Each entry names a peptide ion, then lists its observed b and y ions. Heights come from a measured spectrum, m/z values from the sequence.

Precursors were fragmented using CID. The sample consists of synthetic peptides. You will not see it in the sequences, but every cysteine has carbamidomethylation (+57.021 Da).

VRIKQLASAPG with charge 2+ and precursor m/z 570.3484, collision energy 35
BEGIN PEAKS
m/z 173.092, intensità 20 [y2];
m/z 244.129, intensità 5 [y3];
m/z 256.177, intensità 5 [b2];
m/z 313.211, intensità 2 [b5^2];
m/z 331.161, intensità 1 [y4];
m/z 369.261, intensità 4 [b3];
m/z 369.753, intensità 2 [b6^2];
m/z 386.222, intensità 7 [y8^2];
m/z 402.198, intensità 2 [y5];
m/z 405.271, intensità 7 [b7^2];
m/z 448.787, intensità 7 [b8^2];
m/z 484.306, intensità 38 [b9^2];
m/z 497.356, intensità 10 [b4];
m/z 515.282, intensità 4 [y6];
m/z 520.814, intensità 5 [y10^2];
m/z 532.832, intensità 17 [b10^2];
m/z 625.414, intensità 6 [b5];
m/z 643.341, intensità 2 [y7];
m/z 738.498, intensità 9 [b6];
m/z 809.536, intensità 16 [b7];
m/z 884.520, intensità 1 [y9];
m/z 896.568, intensità 8 [b8];
m/z 967.605, intensità 100 [b9]
END PEAKS

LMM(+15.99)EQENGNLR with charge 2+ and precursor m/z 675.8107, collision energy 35
BEGIN PEAKS
m/z 245.132, intensità 5 [b2];
m/z 287.159, intensità 6 [y5^2];
m/z 288.203, intensità 11 [y2];
m/z 392.167, intensità 11 [b3];
m/z 402.246, intensità 7 [y3];
m/z 415.709, intensità 2 [y7^2];
m/z 459.267, intensità 32 [y4];
m/z 521.210, intensità 17 [b4];
m/z 553.748, intensità 100 [y9^2];
m/z 573.310, intensità 41 [y5];
m/z 619.269, intensità 19 [y10^2];
m/z 649.268, intensità 25 [b5];
m/z 702.353, intensità 47 [y6];
m/z 778.311, intensità 16 [b6];
m/z 830.411, intensità 29 [y7];
m/z 892.354, intensità 21 [b7];
m/z 949.375, intensità 3 [b8];
m/z 959.454, intensità 41 [y8];
m/z 1063.418, intensità 5 [b9];
m/z 1106.490, intensità 23 [y9];
m/z 1176.502, intensità 9 [b10]
END PEAKS

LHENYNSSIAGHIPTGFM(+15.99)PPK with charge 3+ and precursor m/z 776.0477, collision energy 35
BEGIN PEAKS
m/z 251.150, intensità 11 [b2];
m/z 341.218, intensità 6 [y3];
m/z 380.193, intensità 5 [b3];
m/z 494.236, intensità 2 [b4];
m/z 502.268, intensità 4 [y9^2];
m/z 570.797, intensità 2 [y10^2];
m/z 599.308, intensità 2 [y11^2];
m/z 635.322, intensità 4 [y5];
m/z 657.299, intensità 3 [b5];
m/z 662.307, intensità 46 [b12^2];
m/z 691.368, intensità 2 [y13^2];
m/z 692.344, intensità 2 [y6];
m/z 718.849, intensità 80 [b13^2];
m/z 734.884, intensità 1 [y14^2];
m/z 767.376, intensità 3 [b14^2];
m/z 793.391, intensità 1 [y7];
m/z 817.900, intensità 1 [b15^2];
m/z 835.422, intensità 4 [y16^2];
m/z 890.444, intensità 100 [y8];
m/z 916.954, intensità 8 [y17^2];
m/z 919.945, intensità 3 [b17^2];
m/z 945.406, intensità 2 [b8];
m/z 973.975, intensità 23 [y18^2];
m/z 993.462, intensità 18 [b18^2];
m/z 1003.528, intensità 9 [y9];
m/z 1038.496, intensità 93 [y19^2];
m/z 1041.989, intensità 1 [b19^2];
m/z 1058.490, intensità 3 [b9];
m/z 1129.527, intensità 4 [b10];
m/z 1140.587, intensità 1 [y10];
m/z 1186.549, intensità 14 [b11];
m/z 1197.609, intensità 2 [y11];
m/z 1268.646, intensità 2 [y12];
m/z 1323.608, intensità 2 [b12];
m/z 1436.692, intensità 2 [b13]
END PEAKS

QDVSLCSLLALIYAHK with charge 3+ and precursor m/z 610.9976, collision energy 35
BEGIN PEAKS
m/z 244.093, intensità 2 [b2];
m/z 284.172, intensità 2 [y2];
m/z 343.161, intensità 3 [b3];
m/z 355.209, intensità 3 [y3];
m/z 372.724, intensità 3 [y6^2];
m/z 408.242, intensità 4 [y7^2];
m/z 464.784, intensità 5 [y8^2];
m/z 518.272, intensità 13 [y4];
m/z 521.326, intensità 2 [y9^2];
m/z 543.277, intensità 1 [b5];
m/z 564.842, intensità 5 [y10^2];
m/z 631.356, intensità 14 [y5];
m/z 644.858, intensità 59 [y11^2];
m/z 701.400, intensità 36 [y12^2];
m/z 744.916, intensità 100 [y13^2];
m/z 794.450, intensità 25 [y14^2];
m/z 815.477, intensità 17 [y7];
m/z 842.940, intensità 4 [b15^2];
m/z 851.963, intensità 4 [y15^2];
m/z 928.561, intensità 7 [y8]
END PEAKS

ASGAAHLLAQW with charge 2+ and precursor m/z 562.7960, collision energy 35
BEGIN PEAKS
m/z 205.097, intensità 25 [y1];
m/z 287.135, intensità 1 [b4];
m/z 333.156, intensità 14 [y2];
m/z 358.172, intensità 2 [b5];
m/z 396.722, intensità 2 [b9^2];
m/z 404.193, intensità 22 [y3];
m/z 460.751, intensità 31 [b10^2];
m/z 483.761, intensità 6 [y9^2];
m/z 495.231, intensità 4 [b6];
m/z 517.277, intensità 4 [y4];
m/z 527.277, intensità 5 [y10^2];
m/z 608.315, intensità 5 [b7];
m/z 630.361, intensità 2 [y5];
m/z 721.399, intensità 65 [b8];
m/z 767.420, intensità 3 [y6];
m/z 792.436, intensità 48 [b9];
m/z 838.457, intensità 3 [y7];
m/z 920.495, intensità 100 [b10];
m/z 966.516, intensità 3 [y9]
END PEAKS

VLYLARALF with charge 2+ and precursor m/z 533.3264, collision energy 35
BEGIN PEAKS
m/z 166.086, intensità 20 [y1];
m/z 213.160, intensità 32 [b2];
m/z 279.170, intensità 13 [y2];
m/z 350.207, intensità 4 [y3];
m/z 376.223, intensità 24 [b3];
m/z 394.245, intensità 9 [b7^2];
m/z 427.250, intensità 32 [y7^2];
m/z 450.787, intensità 70 [b8^2];
m/z 483.792, intensità 2 [y8^2];
m/z 489.307, intensità 25 [b4];
m/z 506.309, intensità 19 [y4];
m/z 560.344, intensità 10 [b5];
m/z 577.346, intensità 45 [y5];
m/z 690.430, intensità 31 [y6];
m/z 716.445, intensità 10 [b6];
m/z 787.482, intensità 35 [b7];
m/z 853.493, intensità 100 [y7];
m/z 900.567, intensità 75 [b8];
m/z 966.577, intensità 2 [y8]
END PEAKS

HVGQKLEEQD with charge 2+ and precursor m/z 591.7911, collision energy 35
BEGIN PEAKS
m/z 237.135, intensità 31 [b2];
m/z 262.103, intensità 5 [y2];
m/z 275.658, intensità 3 [b5^2];
m/z 391.146, intensità 3 [y3];
m/z 396.722, intensità 1 [b7^2];
m/z 422.215, intensità 9 [b4];
m/z 445.217, intensità 2 [y7^2];
m/z 461.243, intensità 5 [b8^2];
m/z 473.727, intensità 1 [y8^2];
m/z 520.189, intensità 4 [y4];
m/z 523.262, intensità 2 [y9^2];
m/z 525.272, intensità 21 [b9^2];
m/z 550.310, intensità 8 [b5];
m/z 633.273, intensità 3 [y5];
m/z 663.394, intensità 5 [b6];
m/z 761.368, intensità 6 [y6];
m/z 792.436, intensità 19 [b7];
m/z 889.426, intensità 3 [y7];
m/z 921.479, intensità 20 [b8];
m/z 946.448, intensità 100 [y8];
m/z 1045.516, intensità 16 [y9]
END PEAKS

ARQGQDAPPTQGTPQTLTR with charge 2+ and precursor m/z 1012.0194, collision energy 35
BEGIN PEAKS
m/z 541.284, intensità 1 [b5];
m/z 604.294, intensità 1 [b12^2];
m/z 648.849, intensità 2 [y12^2];
m/z 656.311, intensità 72 [b6];
m/z 715.410, intensità 5 [y6];
m/z 727.348, intensità 11 [b7];
m/z 816.457, intensità 2 [y7];
m/z 824.401, intensità 1 [b8];
m/z 873.479, intensità 4 [y8];
m/z 898.450, intensità 1 [y17^2];
m/z 976.501, intensità 1 [y18^2];
m/z 1001.537, intensità 1 [y9];
m/z 1150.560, intensità 3 [b11];
m/z 1199.638, intensità 3 [y11];
m/z 1207.581, intensità 1 [b12];
m/z 1296.691, intensità 22 [y12];
m/z 1308.629, intensità 6 [b13];
m/z 1367.728, intensità 100 [y13];
m/z 1667.835, intensità 1 [y16];
m/z 1795.893, intensità 1 [y17];
m/z 1848.920, intensità 2 [b18]
END PEAKS

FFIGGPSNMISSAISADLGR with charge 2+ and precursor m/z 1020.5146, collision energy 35
BEGIN PEAKS
m/z 295.144, intensità 4 [b2];
m/z 345.224, intensità 9 [y3];
m/z 460.251, intensità 16 [y4];
m/z 531.289, intensità 13 [y5];
m/z 545.299, intensità 2 [y11^2];
m/z 610.819, intensità 7 [y12^2];
m/z 618.321, intensità 100 [y6];
m/z 619.324, intensità 7 [b6];
m/z 731.405, intensità 22 [y7];
m/z 759.883, intensità 29 [y15^2];
m/z 802.442, intensità 25 [y8];
m/z 816.904, intensità 38 [y17^2];
m/z 820.399, intensità 25 [b8];
m/z 873.446, intensità 79 [y18^2];
m/z 889.474, intensità 31 [y9];
m/z 946.980, intensità 17 [y19^2];
m/z 951.439, intensità 19 [b9];
m/z 976.506, intensità 86 [y10];
m/z 1064.523, intensità 20 [b10];
m/z 1089.590, intensità 44 [y11];
m/z 1151.555, intensità 8 [b11];
m/z 1220.630, intensità 42 [y12];
m/z 1238.587, intensità 2 [b12];
m/z 1309.625, intensità 14 [b13];
m/z 1334.673, intensità 8 [y13];
m/z 1421.705, intensità 7 [y14];
m/z 1422.709, intensità 40 [b14];
m/z 1509.741, intensità 10 [b15];
m/z 1518.758, intensità 22 [y15];
m/z 1575.780, intensità 20 [y16];
m/z 1580.778, intensità 4 [b16];
m/z 1632.801, intensità 34 [y17];
m/z 1695.805, intensità 16 [b17];
m/z 1745.885, intensità 6 [y18];
m/z 1808.889, intensità 2 [b18];
m/z 1865.910, intensità 5 [b19]
END PEAKS

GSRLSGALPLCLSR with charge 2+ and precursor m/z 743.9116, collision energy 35
BEGIN PEAKS
m/z 262.151, intensità 7 [y2];
m/z 301.162, intensità 29 [b3];
m/z 315.172, intensità 2 [b7^2];
m/z 371.714, intensità 27 [b8^2];
m/z 375.235, intensità 9 [y3];
m/z 414.246, intensità 7 [b4];
m/z 420.240, intensità 4 [b9^2];
m/z 429.747, intensità 4 [y7^2];
m/z 465.266, intensità 2 [y8^2];
m/z 476.782, intensità 2 [b10^2];
m/z 493.776, intensità 2 [y9^2];
m/z 501.278, intensità 9 [b5];
m/z 535.266, intensità 14 [y4];
m/z 537.292, intensità 3 [y10^2];
m/z 556.798, intensità 11 [b11^2];
m/z 558.299, intensità 12 [b6];
m/z 593.834, intensità 2 [y11^2];
m/z 613.340, intensità 9 [b12^2];
m/z 629.337, intensità 50 [b7];
m/z 648.350, intensità 8 [y5];
m/z 656.856, intensità 3 [b13^2];
m/z 671.885, intensità 26 [y12^2];
m/z 715.401, intensità 100 [y13^2];
m/z 745.403, intensità 2 [y6];
m/z 839.473, intensità 7 [b9];
m/z 858.487, intensità 60 [y7];
m/z 929.524, intensità 25 [y8];
m/z 952.557, intensità 38 [b10];
m/z 986.545, intensità 72 [y9];
m/z 1073.577, intensità 90 [y10];
m/z 1112.588, intensità 21 [b11];
m/z 1186.661, intensità 84 [y11];
m/z 1225.672, intensità 16 [b12];
m/z 1312.704, intensità 31 [b13]
END PEAKS

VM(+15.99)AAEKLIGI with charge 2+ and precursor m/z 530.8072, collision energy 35
BEGIN PEAKS
m/z 189.123, intensità 26 [y2];
m/z 247.111, intensità 24 [b2];
m/z 302.207, intensità 11 [y3];
m/z 318.148, intensità 20 [b3];
m/z 336.718, intensità 1 [y6^2];
m/z 372.237, intensità 3 [y7^2];
m/z 380.207, intensità 6 [b7^2];
m/z 389.185, intensità 11 [b4];
m/z 415.292, intensità 4 [y4];
m/z 436.749, intensità 22 [b8^2];
m/z 465.260, intensità 53 [b9^2];
m/z 481.273, intensità 15 [y9^2];
m/z 518.228, intensità 10 [b5];
m/z 543.386, intensità 7 [y5];
m/z 646.323, intensità 5 [b6];
m/z 672.429, intensità 18 [y6];
m/z 743.466, intensità 25 [y7];
m/z 759.407, intensità 34 [b7];
m/z 814.503, intensità 100 [y8];
m/z 872.491, intensità 89 [b8];
m/z 929.512, intensità 19 [b9];
m/z 961.539, intensità 2 [y9]
END PEAKS